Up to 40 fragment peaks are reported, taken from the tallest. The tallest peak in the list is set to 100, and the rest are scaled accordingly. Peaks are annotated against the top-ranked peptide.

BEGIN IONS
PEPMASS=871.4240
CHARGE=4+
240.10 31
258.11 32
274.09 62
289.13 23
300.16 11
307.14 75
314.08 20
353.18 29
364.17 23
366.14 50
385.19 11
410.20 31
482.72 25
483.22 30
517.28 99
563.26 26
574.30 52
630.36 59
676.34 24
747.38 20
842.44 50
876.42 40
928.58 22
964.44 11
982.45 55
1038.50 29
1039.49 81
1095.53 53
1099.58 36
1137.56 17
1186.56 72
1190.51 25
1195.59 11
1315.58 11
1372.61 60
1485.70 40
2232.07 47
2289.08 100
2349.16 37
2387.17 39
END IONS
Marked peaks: y20 = 2289.08 | y4 = 517.28 | y2 = 307.14 | y5 = 630.36 | b8 = 982.45 | b9 = 1095.53 | y7 = 842.44 | y19 = 2232.07 | y10 = 1099.58 | b8-NH3++ = 483.22 | b8-H2O++ = 482.72 | y2-H2O = 289.13 | b8-H2O = 964.44
Best hit: [Carbamidomethyl]-FSC[Carbamidomethyl]KPGFTIVGPNSVQC[Carbamidomethyl]YHFGLSPDLPIC[Carbamidomethyl]K (0.35)

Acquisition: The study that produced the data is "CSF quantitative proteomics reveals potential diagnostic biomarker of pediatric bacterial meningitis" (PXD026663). The sample derives from Homo sapiens. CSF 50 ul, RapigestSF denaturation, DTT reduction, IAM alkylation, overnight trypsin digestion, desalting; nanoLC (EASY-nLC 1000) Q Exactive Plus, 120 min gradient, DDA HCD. The sample: material: cerebrospinal fluid. Proteins were digested with trypsin. These are deconvoluted peaks, so an ion of higher charge, the precursor included, can appear at its 1+ m/z.